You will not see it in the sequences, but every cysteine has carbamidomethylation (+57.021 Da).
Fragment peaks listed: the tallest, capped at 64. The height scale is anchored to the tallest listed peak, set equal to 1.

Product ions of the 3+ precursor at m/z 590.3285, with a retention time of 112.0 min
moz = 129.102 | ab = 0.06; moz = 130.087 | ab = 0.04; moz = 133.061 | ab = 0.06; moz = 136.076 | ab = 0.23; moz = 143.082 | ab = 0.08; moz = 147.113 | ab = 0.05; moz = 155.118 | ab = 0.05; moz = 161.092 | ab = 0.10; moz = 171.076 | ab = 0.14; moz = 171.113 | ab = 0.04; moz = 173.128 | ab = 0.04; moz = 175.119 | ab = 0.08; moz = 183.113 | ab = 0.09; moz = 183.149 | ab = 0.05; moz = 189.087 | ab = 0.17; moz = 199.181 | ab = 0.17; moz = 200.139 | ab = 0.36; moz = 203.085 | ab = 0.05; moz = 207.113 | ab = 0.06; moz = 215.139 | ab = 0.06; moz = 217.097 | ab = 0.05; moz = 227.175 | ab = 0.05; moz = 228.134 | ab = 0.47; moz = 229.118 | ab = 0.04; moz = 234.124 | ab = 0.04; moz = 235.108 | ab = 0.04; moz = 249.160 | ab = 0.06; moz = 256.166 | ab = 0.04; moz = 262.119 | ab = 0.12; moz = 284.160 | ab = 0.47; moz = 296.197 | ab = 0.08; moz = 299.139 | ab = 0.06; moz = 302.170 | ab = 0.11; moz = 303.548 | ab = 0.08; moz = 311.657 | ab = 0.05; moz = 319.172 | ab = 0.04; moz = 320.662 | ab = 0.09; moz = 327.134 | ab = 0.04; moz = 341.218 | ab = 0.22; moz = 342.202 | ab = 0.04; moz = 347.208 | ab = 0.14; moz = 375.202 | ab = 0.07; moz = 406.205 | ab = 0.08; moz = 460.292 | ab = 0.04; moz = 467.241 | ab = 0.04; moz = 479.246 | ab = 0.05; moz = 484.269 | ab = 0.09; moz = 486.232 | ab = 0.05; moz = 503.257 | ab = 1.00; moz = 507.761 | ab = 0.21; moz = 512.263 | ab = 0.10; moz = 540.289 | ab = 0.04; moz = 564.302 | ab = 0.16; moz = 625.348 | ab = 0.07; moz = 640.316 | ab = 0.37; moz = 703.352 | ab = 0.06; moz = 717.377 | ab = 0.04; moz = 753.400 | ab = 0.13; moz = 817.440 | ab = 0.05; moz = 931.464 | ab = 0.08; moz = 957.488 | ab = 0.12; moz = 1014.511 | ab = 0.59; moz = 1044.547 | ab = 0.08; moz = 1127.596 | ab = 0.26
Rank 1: STLLNIIGGFIHPSSGR
Certainty: 0.99
PTMs: none
Precursor error: +0.3 ppm
Cleavages seen: 11 of 16
Neutral mass: 1767.964 Da
Peak identities: a2 at 161.092, b2-H2O at 171.076, internal IG at 171.113, y1 at 175.119, b2 at 189.087, internal LL-CO at 199.181, internal LN-CO at 200.139, internal TL at 215.139, internal LL at 227.175, internal LN at 228.134, internal GGF at 262.119, b3-H2O at 284.160, b3 at 302.170, y6-H2O++ at 311.657, y3 at 319.172, y6++ at 320.662, internal LLN at 341.218, internal IGGF at 375.202, y4 at 406.205, y9++ at 479.246, y5-NH3 at 486.232, y5 at 503.257, y10++ at 507.761, y11++ at 564.302, y6 at 640.316, y7 at 753.400, y9 at 957.488, y10 at 1014.511, y11 at 1127.596

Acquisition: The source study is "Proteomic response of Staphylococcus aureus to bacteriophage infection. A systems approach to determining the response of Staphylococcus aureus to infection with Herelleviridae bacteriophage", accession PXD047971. Species of origin: Staphylococcus aureus. Sample conditions: strain: SA191REV (sequence type 239); material: cells; medium: LB. Proteolytic enzyme: trypsin. Acquired on Q Exactive HF.